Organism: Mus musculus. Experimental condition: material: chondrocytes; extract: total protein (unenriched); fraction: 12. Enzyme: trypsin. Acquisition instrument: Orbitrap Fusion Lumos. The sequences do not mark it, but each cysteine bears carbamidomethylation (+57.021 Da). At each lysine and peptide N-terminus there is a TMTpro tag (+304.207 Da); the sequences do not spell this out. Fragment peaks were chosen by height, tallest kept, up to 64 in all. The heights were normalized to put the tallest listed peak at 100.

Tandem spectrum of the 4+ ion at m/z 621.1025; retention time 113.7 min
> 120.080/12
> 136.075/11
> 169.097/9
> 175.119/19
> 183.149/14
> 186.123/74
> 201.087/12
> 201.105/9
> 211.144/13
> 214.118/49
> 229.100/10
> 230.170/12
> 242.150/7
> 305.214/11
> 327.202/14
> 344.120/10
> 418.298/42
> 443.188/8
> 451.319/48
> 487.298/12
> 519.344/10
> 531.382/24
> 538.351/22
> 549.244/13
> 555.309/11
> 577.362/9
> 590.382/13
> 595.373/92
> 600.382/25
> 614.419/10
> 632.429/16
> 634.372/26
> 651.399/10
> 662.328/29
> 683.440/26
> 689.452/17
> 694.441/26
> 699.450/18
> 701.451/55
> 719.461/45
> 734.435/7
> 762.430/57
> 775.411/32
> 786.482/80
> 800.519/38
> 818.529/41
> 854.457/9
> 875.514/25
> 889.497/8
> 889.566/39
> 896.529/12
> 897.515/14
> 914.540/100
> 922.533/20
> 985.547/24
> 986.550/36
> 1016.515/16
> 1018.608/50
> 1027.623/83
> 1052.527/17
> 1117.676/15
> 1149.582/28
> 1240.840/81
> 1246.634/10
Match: LITSVAEVVNNDPMVGSK 99%
Mods: only the fixed ones; Elemental formula: C96[13C]14H187N23[15N]4O34S; Explained intensity: 36%; Backbone bonds with an ion: 13 of 17; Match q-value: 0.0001; Source protein: Glycogen phosphorylase, liver form (Pygl, Q9ET01); Position in protein: 623-640; Protein's organism: Mus musculus; Residues the ladder does not order: V9-D12, P13-M14
Assigned peaks: [(305.214, "cleaved tag"), (344.120, "int(NND)"), (418.298, "b1"), (443.188, "int(VNND)"), (451.319, "y1"), (531.382, "b2"), (538.351, "y2"), (577.362, "y3-H2O"), (595.373, "y3"), (614.419, "b3-H2O"), (632.429, "b3"), (694.441, "y4"), (701.451, "b4-H2O"), (719.461, "b4"), (800.519, "b5-H2O"), (818.529, "b5"), (889.566, "b6"), (922.533, "y6"), (1018.608, "b7"), (1117.676, "b8")]
Likely also present: LTDQLPLIIVCDR, 3+, precursor 620.69. Ions: y1 175.119, b2 519.344, y4 549.244, b3 634.372, y5 662.328, b4 762.430, y6 775.411, b5 875.514, y8 985.547